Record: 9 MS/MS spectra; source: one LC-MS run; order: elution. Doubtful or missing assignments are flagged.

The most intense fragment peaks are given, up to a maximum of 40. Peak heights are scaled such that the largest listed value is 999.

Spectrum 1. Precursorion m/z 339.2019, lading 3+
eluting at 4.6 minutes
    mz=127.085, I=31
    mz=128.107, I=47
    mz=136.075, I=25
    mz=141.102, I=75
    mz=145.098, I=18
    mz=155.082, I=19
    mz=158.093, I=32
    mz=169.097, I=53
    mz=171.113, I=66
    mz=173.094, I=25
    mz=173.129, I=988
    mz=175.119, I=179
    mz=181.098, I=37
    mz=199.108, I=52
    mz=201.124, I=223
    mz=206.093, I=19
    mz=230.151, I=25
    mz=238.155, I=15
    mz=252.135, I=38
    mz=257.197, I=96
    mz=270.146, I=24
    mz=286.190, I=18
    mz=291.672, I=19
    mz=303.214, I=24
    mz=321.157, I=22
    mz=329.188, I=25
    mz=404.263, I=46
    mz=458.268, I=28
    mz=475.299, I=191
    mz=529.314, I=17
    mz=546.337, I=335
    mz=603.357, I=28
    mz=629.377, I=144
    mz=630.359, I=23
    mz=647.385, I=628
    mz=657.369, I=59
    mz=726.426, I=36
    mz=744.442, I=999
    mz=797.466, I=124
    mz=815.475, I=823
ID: LSAADKAAIR
Confidence in the match: likely, 80%
Marked peaks:
* 158.09 = y1-NH3
* 173.13 = a2
* 175.12 = y1
* 201.12 = b2
* 329.19 = b7^2+
* 657.37 = b7
* 726.43 = y7-H2O
* 744.44 = y7
* 797.47 = y8-H2O
* 815.48 = y8

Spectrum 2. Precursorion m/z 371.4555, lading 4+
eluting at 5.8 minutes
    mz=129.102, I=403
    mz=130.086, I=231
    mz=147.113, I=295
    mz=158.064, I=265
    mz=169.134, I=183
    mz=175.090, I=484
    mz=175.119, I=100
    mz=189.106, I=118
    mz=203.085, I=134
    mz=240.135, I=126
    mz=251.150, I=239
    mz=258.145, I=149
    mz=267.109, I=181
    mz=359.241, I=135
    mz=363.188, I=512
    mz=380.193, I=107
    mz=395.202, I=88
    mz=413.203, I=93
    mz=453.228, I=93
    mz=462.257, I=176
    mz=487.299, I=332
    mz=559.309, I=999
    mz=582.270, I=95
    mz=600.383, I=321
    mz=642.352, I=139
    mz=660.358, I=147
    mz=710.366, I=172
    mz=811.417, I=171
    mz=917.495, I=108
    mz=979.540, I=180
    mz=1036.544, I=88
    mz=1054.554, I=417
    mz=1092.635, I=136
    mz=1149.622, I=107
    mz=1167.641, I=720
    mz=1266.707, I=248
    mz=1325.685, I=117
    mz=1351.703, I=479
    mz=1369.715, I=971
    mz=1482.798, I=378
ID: LCVLHEKTPVSEK
Confidence in the match: confident, 99%
Elemental formula: C65H111N17O20S; Bonds covered: 10 of 12
Marked peaks:
* 129.10 = y1-H2O
* 130.09 = y1-NH3
* 147.11 = y1
* 175.09 = CV-CO internal
* 189.11 = a2
* 203.09 = CV internal
* 251.15 = LH internal
* 258.15 = y2-H2O
* 267.11 = HE internal
* 363.19 = y3
* 380.19 = LHE internal
* 395.20 = HEK internal
* 413.20 = PVSE internal
* 453.23 = CVLH internal
* 462.26 = y4
* 559.31 = y5
* 642.35 = y6-H2O
* 660.36 = y6
* 917.50 = y8
* 1036.54 = y9-H2O
* 1054.55 = y9
* 1149.62 = y10-H2O
* 1167.64 = y10
* 1266.71 = y11
* 1351.70 = y12-H2O
* 1369.72 = y12
* 1482.80 = precursor

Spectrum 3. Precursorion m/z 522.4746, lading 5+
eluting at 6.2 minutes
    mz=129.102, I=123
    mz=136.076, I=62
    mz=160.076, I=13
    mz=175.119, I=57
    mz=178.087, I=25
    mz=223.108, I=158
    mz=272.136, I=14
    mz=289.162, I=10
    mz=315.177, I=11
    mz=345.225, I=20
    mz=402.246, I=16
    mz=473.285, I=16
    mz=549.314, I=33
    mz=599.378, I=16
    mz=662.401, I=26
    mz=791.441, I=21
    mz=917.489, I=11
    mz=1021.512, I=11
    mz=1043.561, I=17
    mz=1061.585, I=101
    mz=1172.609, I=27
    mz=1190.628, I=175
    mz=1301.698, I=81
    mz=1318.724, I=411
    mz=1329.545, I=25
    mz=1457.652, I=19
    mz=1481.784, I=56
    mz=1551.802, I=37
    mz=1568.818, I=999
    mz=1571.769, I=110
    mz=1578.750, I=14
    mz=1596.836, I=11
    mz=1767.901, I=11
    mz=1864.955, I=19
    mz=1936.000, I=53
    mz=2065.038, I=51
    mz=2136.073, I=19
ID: MTSPSRRPIPCKLEPGGGAEAQAVR
Confidence in the match: probable, 90%
Elemental formula: C109H186N36O34S2; Bonds covered: 7 of 24; Source protein: Filamin C (FLNC, A0A0D9RC89)
Marked peaks:
* 175.12 = y1
* 345.23 = y3
* 473.29 = y4
* 1596.84 = b14
* 1864.96 = b18
* 1936.00 = b19
* 2065.04 = b20
* 2136.07 = b21

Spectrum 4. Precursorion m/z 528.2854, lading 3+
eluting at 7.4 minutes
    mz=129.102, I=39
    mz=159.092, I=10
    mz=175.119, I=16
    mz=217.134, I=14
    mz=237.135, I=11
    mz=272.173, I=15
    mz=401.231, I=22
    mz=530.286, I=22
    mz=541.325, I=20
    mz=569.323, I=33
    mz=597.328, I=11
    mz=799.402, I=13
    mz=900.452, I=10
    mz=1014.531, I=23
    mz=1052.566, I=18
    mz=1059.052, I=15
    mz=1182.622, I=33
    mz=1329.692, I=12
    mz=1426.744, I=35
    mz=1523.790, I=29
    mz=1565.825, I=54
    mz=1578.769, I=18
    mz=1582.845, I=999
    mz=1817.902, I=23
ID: RPFPAPTAMWRPR
Confidence in the match: confident, 99%
Elemental formula: C73H111N23O15S; Bonds covered: 6 of 12
Marked peaks:
* 159.09 = W immonium
* 175.12 = y1
* 237.14 = b2-NH3
* 272.17 = y2
* 401.23 = b3
* 541.33 = a5
* 569.32 = b5
* 597.33 = y4-NH3
* 799.40 = y6-NH3
* 900.45 = y7-NH3
* 1014.53 = y8
* 1182.62 = y10
* 1329.69 = y11
* 1426.74 = y12
* 1582.85 = precursor

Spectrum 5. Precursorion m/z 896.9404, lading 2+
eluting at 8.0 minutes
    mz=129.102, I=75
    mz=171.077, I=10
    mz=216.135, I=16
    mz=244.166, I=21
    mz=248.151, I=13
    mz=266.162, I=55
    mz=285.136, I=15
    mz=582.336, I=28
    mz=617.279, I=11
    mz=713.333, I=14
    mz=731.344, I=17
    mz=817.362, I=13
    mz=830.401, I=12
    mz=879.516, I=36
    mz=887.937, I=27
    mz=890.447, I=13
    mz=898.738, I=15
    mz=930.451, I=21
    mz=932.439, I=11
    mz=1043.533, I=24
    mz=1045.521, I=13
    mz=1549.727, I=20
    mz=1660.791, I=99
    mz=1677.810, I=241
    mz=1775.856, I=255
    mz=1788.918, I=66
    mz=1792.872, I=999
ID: QCSTSKLLEACTFHKP
Confidence in the match: probable, 90%
Elemental formula: C77H125N21O24S2; Bonds covered: 4 of 15; Source protein: Serotransferrin (TF, Q29443)
Marked peaks:
* 244.17 = y2
* 617.28 = b6-H2O
* 731.34 = b7-NH3
* 830.40 = b15-H2O^2+
* 887.94 = precursor-H2O^2+
* 932.44 = y8
* 1043.53 = b10-H2O
* 1045.52 = y9
* 1549.73 = b14
* 1660.79 = b15-NH3
* 1677.81 = b15

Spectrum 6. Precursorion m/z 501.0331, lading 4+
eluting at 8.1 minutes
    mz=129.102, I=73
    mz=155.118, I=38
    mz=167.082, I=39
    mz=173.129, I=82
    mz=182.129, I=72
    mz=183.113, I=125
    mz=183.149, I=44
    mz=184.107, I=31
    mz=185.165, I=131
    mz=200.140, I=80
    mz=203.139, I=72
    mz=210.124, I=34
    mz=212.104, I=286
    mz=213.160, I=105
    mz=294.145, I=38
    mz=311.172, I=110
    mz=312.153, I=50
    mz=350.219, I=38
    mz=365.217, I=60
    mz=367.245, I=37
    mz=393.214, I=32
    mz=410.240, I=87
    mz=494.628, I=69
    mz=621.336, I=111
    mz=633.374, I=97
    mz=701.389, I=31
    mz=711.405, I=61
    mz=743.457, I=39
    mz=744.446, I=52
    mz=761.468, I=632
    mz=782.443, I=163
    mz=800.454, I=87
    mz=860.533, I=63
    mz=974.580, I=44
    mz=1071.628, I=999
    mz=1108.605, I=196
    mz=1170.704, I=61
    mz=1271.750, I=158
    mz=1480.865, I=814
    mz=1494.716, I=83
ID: TPIVGQPSIPGGPVRLCPGR
Confidence in the match: possible, 60%
Marked peaks:
* 701.39 = y6
* 800.45 = y7
* 1108.61 = y11
Likely also present: QVTVPNVPIRFTK (3+, m/z 500.30): y6 761.47, y7 860.53, y8 974.58, y9 1071.63, y10 1170.70, y11 1271.75

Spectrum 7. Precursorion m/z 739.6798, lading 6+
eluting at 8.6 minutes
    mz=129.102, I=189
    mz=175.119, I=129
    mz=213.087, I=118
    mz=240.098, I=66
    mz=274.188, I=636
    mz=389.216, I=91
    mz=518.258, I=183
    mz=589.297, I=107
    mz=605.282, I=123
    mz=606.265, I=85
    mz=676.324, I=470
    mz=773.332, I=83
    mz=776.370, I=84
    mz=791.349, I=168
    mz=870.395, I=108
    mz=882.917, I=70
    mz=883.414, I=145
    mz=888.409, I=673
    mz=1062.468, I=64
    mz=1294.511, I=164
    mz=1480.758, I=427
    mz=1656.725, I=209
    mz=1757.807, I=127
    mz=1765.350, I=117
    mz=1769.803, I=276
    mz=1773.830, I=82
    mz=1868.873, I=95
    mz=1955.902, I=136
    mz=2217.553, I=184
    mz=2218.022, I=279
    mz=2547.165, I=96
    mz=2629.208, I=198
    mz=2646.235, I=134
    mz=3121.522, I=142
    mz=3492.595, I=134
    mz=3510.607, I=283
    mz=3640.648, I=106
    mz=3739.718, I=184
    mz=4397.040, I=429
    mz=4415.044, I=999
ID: QQTQHAVEGDCDIHVLKQDGQFSVLFTKCDSSPDSAEDVR
Confidence in the match: probable, 90%
Elemental formula: C186H290N54O68S2; Bonds covered: 16 of 39; Source protein: Alpha-2-HS-glycoprotein (AHSG, P12763)
Marked peaks:
* 175.12 = y1
* 213.09 = PD internal
* 240.10 = b2-NH3
* 274.19 = y2
* 389.22 = y3
* 518.26 = y4
* 589.30 = y5
* 605.28 = b5-H2O
* 606.27 = b5-NH3
* 676.32 = y6
* 773.33 = y7-H2O
* 776.37 = b7-NH3
* 791.35 = y7
* 870.40 = y8-H2O
* 888.41 = y8
* 1062.47 = y10
* 1294.51 = b12-H2O
* 1656.73 = y15
* 1757.81 = b16-NH3
* 1769.80 = y16
* 1868.87 = y17
* 1955.90 = y18
* 2547.17 = b23-H2O
* 2646.24 = b24-H2O
* 3121.52 = y28
* 3640.65 = y33
* 3739.72 = y34

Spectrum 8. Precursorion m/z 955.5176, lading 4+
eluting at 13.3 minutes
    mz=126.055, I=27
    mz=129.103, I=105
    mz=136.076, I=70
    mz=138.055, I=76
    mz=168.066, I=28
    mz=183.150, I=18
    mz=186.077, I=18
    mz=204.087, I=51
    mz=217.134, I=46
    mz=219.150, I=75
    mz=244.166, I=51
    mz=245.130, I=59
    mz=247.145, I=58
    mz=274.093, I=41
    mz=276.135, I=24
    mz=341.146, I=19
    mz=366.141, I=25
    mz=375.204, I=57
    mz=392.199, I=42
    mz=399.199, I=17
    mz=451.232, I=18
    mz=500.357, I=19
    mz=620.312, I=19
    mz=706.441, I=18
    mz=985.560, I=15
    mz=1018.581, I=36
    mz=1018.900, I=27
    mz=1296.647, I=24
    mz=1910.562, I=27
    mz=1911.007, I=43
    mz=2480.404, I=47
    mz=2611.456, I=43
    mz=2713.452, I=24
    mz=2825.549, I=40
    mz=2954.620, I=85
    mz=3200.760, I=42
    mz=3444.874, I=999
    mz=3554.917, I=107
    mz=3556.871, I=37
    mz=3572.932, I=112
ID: VFQPFFVELTMPYSVIRGEAFTLKATVLNYLPK
Confidence in the match: probable, 90%
Elemental formula: C184H280N40O46S; Bonds covered: 7 of 32; Source protein: Alpha-2-macroglobulin (A2M, Q7SIH1)
Marked peaks:
* 129.10 = y1-H2O
* 136.08 = Y immonium
* 217.13 = PF-CO internal
* 219.15 = a2
* 244.17 = y2
* 245.13 = PF internal
* 247.15 = b2
* 276.14 = FQ internal
* 375.20 = b3
* 392.20 = PFF internal
* 620.31 = PFFVE internal
* 2480.40 = y22
* 2611.46 = y23
* 2954.62 = y26
* 3200.76 = y28
* 3444.87 = y30
* 3554.92 = y31-H2O
* 3572.93 = y31

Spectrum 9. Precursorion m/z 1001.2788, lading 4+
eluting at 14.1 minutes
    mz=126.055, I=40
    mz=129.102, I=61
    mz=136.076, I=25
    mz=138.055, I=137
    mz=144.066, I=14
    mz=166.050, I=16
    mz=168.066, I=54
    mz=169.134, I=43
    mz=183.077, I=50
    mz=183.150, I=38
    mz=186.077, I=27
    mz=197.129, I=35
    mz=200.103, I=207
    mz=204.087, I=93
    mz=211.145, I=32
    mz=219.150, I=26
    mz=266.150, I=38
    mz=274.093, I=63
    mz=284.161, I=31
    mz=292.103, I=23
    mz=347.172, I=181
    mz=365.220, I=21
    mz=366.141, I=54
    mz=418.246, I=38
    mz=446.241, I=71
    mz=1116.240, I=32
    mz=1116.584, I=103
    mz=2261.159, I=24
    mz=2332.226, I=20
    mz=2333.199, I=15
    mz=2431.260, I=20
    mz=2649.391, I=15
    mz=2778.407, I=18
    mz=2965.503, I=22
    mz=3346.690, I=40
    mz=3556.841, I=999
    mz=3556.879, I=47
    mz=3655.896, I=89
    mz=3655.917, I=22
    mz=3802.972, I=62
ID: AQFVPLPVSVSVEFAVAATDCIAKEVVDPTKCNLLAEK
Confidence in the match: probable, 90%
Elemental formula: C180H293N43O55S2; Bonds covered: 9 of 37; Source protein: Alpha-2-HS-glycoprotein (AHSG, P12763)
Marked peaks:
* 129.10 = y1-H2O
* 183.08 = b2-NH3
* 200.10 = b2
* 266.15 = PVS-H2O internal
* 284.16 = PVS internal
* 347.17 = b3
* 418.25 = a4
* 446.24 = b4
* 1116.24 = y32^3+
* 1116.58 = y32^3+ iso1
* 2261.16 = y21
* 2431.26 = y23
* 2649.39 = y25
* 2778.41 = y26
* 3346.69 = y32
* 3556.88 = y34
* 3655.92 = b35
* 3802.97 = y36

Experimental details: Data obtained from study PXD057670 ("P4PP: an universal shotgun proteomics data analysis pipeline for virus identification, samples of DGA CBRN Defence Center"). A shotgun proteomics data analysis pipeline and database were developed to identify human-infectious virus species from proteomic data. For evaluation, supernatants of Vero cell cultures infected with three Togaviridae (Rio Negro, Sindbis and Pixuna virus) and a negative sample were analysed. The sample: strain: Vero; material: cell culture supernatant; extract: SP3 bead-based trypsin digest. enzyme=trypsin. Spectrometer: Q Exactive.